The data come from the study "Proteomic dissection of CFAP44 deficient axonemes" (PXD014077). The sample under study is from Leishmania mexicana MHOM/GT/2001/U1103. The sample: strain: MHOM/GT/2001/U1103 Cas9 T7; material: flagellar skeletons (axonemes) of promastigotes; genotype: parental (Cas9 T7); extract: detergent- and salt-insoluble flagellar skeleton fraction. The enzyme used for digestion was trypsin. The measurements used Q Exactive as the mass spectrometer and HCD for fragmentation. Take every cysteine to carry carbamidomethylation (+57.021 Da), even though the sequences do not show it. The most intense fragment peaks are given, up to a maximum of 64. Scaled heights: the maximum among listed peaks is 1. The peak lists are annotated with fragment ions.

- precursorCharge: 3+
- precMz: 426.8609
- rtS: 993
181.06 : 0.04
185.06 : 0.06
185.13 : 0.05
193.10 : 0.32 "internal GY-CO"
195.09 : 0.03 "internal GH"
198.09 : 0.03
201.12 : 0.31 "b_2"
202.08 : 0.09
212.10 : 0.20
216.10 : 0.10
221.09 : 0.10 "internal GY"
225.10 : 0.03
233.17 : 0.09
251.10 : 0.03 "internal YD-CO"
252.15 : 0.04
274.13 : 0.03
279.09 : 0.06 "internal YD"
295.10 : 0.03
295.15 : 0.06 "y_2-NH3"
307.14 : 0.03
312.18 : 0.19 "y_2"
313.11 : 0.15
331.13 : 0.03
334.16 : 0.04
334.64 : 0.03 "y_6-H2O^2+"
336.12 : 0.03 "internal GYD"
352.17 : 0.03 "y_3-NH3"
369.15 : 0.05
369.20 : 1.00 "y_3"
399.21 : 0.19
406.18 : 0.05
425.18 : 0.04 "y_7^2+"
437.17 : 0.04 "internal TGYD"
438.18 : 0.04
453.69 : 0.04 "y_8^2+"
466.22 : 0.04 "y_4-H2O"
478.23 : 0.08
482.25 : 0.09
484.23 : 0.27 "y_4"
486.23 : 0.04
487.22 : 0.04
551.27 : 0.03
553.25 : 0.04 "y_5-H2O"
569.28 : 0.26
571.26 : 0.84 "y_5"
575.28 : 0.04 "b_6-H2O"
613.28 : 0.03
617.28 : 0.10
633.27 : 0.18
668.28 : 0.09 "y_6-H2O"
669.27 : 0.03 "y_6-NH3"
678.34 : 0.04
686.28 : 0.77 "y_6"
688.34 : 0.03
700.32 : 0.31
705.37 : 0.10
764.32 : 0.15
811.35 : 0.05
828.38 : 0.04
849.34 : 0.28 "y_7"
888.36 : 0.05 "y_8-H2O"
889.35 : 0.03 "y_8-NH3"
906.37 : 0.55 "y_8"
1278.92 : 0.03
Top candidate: TVATGYDSDGHR (prob. 99%)
Formula: C52H79N17O21
Calculated mass: 1277.5636 Da
Precursor mass error: -2.2 ppm
Matched intensity: 64%
Protein's organism: Leishmania mexicana
Precursor neutral mass: 1277.561 Da
Residues the ladder does not order: T1-V2, A3-T4, H11-R12